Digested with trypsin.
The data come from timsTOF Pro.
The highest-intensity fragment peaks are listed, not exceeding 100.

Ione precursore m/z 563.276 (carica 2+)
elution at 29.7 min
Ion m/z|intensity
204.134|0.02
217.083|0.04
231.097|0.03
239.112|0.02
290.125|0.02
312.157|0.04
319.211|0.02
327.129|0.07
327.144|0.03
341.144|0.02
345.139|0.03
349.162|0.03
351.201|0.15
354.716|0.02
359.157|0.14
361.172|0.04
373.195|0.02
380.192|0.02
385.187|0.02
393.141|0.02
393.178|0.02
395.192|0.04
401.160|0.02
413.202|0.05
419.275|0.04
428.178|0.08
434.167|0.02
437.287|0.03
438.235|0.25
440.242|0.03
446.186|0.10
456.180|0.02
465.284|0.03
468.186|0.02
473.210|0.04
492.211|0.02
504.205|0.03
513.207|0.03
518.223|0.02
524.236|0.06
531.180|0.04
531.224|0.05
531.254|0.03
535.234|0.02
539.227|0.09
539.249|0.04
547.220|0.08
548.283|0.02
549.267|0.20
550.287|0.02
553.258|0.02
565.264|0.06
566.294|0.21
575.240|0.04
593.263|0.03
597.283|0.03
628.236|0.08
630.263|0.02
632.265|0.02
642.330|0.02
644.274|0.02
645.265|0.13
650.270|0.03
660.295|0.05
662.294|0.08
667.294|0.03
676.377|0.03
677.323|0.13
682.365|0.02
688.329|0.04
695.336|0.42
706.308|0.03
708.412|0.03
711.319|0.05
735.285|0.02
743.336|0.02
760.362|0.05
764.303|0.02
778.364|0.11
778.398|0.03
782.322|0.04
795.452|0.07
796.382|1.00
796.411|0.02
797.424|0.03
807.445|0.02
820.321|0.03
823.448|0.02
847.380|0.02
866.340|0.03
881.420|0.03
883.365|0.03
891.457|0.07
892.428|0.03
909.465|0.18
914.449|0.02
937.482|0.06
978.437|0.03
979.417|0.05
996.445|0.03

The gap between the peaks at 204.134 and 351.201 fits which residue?
Measured gap 147.067 versus residue mass 147.068: a match to phenylalanine (F).

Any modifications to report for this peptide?
Nope.

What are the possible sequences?
DTITEQSFGK
Confidence: firm, 99%

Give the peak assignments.
796.38 -> y7, 695.34 -> y6, 438.24 -> y4, 566.29 -> y5, 549.27 -> y5-NH3, 909.47 -> y8, 351.20 -> y3, 359.16 -> internal TEQ, 677.32 -> y6-H2O, 778.36 -> y7-H2O, 446.19 -> internal TEQS, 891.46 -> y8-H2O, 327.13 -> internal EQS-H2O, 413.20 -> b4-H2O, 312.16 -> b3-H2O, 217.08 -> b2, 892.43 -> y8-NH3, 345.14 -> internal EQS, 231.10 -> internal TE, 548.28 -> y5-H2O, 341.14 -> internal TEQ-H2O, 492.21 -> internal EQSF, 204.13 -> y2

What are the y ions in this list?
y2, y3, y4, y5, y6, y7 and y8.

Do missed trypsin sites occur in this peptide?
There are none.

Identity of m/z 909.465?
Assignment for m/z 909.465: y8, i.e. the last 8 residues (ITEQSFGK), charge 1+.

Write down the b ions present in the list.
b2.